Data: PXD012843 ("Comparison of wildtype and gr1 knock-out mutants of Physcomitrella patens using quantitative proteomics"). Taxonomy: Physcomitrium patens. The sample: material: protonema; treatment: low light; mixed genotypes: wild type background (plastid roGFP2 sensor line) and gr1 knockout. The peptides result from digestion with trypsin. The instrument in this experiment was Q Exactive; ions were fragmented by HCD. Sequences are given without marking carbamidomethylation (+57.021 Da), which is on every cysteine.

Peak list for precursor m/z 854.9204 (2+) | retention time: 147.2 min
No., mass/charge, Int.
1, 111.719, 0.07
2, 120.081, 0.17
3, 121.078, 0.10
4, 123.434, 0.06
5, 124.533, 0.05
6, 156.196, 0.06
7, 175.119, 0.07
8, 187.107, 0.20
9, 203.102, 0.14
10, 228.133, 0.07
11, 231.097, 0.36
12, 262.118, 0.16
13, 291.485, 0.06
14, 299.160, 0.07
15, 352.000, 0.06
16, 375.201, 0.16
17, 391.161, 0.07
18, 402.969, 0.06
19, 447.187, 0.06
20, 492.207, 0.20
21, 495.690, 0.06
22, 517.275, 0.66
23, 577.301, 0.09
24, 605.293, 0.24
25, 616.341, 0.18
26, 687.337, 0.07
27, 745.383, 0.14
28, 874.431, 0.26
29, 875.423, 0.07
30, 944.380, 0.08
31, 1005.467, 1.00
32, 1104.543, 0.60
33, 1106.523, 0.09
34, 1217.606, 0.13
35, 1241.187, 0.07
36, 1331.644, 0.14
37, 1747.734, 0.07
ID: TEFNLVMEEVPSSAR 90%
Mods: none
Calculated monoisotopic mass: 1707.8138 Da
Error: +7.3 ppm
Precursor neutral mass: 1707.826 Da
Peaks accounted for: 120.081 -> immonium F, 175.119 -> y(1), 203.102 -> a(2), 228.133 -> int(NL), 231.097 -> b(2), 262.118 -> int(FN), 375.201 -> int(FNL), 391.161 -> int(EFN), 492.207 -> b(4), 517.275 -> y(5), 577.301 -> a(5), 605.293 -> b(5), 616.341 -> y(6), 687.337 -> b(6)-NH3, 745.383 -> y(7), 874.431 -> y(8), 1005.467 -> y(9), 1104.543 -> y(10), 1217.606 -> y(11), 1331.644 -> y(12)